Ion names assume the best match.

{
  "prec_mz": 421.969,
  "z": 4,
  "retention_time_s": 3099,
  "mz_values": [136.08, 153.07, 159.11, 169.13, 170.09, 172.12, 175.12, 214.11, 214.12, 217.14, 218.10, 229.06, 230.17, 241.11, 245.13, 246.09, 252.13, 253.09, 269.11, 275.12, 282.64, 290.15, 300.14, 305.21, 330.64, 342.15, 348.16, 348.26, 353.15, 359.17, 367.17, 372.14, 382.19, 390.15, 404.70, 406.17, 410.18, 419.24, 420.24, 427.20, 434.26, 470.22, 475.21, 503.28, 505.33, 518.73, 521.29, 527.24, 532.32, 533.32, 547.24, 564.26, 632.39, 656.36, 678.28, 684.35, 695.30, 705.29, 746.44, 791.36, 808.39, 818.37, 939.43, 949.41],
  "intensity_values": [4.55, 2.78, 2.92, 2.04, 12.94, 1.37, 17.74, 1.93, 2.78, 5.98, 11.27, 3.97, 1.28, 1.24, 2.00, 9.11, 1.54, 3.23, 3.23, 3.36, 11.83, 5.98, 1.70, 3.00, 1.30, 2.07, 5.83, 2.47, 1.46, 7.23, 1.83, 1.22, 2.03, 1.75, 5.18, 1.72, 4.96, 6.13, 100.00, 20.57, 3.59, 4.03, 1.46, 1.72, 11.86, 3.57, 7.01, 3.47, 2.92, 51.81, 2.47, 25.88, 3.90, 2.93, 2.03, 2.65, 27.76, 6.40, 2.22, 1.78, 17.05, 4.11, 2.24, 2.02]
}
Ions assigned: 175.12: y1 | 214.11: y3++ | 214.12: internal-VN | 217.14: internal-ML-CO | 218.10: internal-NM-CO | 241.11: internal-MH-CO | 245.13: internal-ML | 246.09: internal-NM | 253.09: internal-HD | 269.11: internal-MH | 275.12: internal-HH | 282.64: y4++ | 290.15: y2 | 305.21: intact tag | 348.16: y5++ | 359.17: internal-NML | 382.19: internal-LMH | 390.15: internal-HHD | 404.70: y6++ | 406.17: internal-MHH | 410.18: y3-NH3 | 420.24: b1 | 427.20: y3 | 470.22: y7++ | 505.33: a2 | 518.73: y8-NH3++ | 527.24: y8++ | 533.32: b2 | 547.24: y4-NH3 | 564.26: y4 | 632.39: b3 | 678.28: y5-NH3 | 695.30: y5 | 746.44: b4 | 791.36: y6-NH3 | 808.39: y6 | 939.43: y7
Call: [TMTpro]-DIVNMLMHHDR - near certain
Molecular formula: C65[13C]7H118N20[15N]2O20S2
Calculated mass: 1683.8510 Da
Intensity explained: 82%
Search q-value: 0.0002
Observed mass: 1683.847 Da

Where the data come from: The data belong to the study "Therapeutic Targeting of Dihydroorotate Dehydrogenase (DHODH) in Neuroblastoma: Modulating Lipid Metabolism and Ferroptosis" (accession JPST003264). This sample is of Homo sapiens origin. Conditions of this sample: strain: SK-N-BE(2)C; material: cells; medium: DMEM with 10% fetal bovine serum; mixed conditions: Regorafenib vs DMSO vehicle, DHODH shRNA knockdown vs LacZ control; fraction: fraction 7. Digestion: trypsin. Precursors were fragmented using HCD; instrument: Orbitrap Fusion Lumos.